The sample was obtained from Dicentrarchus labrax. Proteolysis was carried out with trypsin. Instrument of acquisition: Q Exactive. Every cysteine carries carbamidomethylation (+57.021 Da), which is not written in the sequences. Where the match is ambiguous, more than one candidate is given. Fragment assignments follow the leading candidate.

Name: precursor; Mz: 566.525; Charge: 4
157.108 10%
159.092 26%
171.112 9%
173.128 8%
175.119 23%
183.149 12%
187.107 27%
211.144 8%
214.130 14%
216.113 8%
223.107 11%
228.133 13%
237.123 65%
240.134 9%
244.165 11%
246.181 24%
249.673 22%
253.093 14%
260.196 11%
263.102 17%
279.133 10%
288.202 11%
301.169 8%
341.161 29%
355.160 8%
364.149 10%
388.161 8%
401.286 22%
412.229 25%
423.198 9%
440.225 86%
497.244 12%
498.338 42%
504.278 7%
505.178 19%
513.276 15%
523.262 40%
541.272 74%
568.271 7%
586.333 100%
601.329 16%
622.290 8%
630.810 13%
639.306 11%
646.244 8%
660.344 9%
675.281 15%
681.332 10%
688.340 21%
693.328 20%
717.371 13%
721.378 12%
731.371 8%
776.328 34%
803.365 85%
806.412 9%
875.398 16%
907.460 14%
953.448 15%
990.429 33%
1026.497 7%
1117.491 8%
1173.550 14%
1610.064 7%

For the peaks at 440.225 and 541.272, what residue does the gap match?
The observed gap, 101.047, agrees with the residue mass of threonine (T), 101.048.

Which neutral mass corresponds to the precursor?
2262.071 Da; that is (m/z − 1.00728) times 4.

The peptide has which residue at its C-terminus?
It is lysine (K).

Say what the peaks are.
159.092 = Imm-W, 171.112 = internal GL, 214.130 = b2, 246.181 = y2, 253.093 = internal HD, 263.102 = internal FD, 341.161 = internal PGW, 364.149 = internal TFD, 412.229 = a4, 423.198 = b4-17, 440.225 = b4, 505.178 = internal HDHD, 513.276 = a5, 523.262 = b5-18, 541.272 = b5, 586.333 = y5, 622.290 = y11-17^2, 630.810 = y11^2, 660.344 = a6, 681.332 = y12^2, 688.340 = b6, 803.365 = b7, 953.448 = y8

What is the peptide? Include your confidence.
* RGPETFDVTGLHDHDPGWVK (confident, 99%)

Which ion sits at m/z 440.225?
The ion at m/z 440.225 is b4, corresponding to the first 4 residues (RGPE), charge 1+.